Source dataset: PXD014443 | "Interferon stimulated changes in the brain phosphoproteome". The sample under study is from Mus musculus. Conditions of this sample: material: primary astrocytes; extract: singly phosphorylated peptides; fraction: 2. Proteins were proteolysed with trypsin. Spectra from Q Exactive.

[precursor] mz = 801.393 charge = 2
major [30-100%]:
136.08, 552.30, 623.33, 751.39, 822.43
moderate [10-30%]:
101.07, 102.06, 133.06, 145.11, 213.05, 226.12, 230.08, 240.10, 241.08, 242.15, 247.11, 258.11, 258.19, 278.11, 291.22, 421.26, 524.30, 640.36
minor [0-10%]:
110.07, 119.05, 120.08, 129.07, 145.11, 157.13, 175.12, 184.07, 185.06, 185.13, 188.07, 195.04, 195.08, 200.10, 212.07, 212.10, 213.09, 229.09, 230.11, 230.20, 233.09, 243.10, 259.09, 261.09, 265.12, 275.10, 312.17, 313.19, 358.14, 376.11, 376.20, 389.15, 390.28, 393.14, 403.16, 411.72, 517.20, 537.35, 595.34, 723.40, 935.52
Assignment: [iTRAQ4plex]-LFM[Oxidation]AQALQEYNN (high)
Chemical formula: C68[13C]3H108N17[15N]O22S | Calculated monoisotopic mass: 1600.7677 Da | Matched intensity: 69% | Backbone bonds with an ion: 8 of 11 | Precursor neutral mass: 1600.771 Da
Peak assignments:
101.07  imm(Q)
102.06  imm(E)
120.08  imm(F)
133.06  y1
136.08  imm(Y)
145.11  tag ion
157.13  internal AL-CO
185.13  internal AL
200.10  internal AQ
229.09  y2-H2O
230.08  y2-NH3
230.11  internal QE-CO
230.20  a1
240.10  internal QE-H2O
242.15  internal LQ
247.11  y2
258.11  internal QE
258.19  b1
278.11  internal YN
313.19  internal QAL
393.14  y3-NH3
524.30  a3
552.30  b3
595.34  a4
623.33  b4
723.40  a5
751.39  b5
822.43  b6
935.52  b7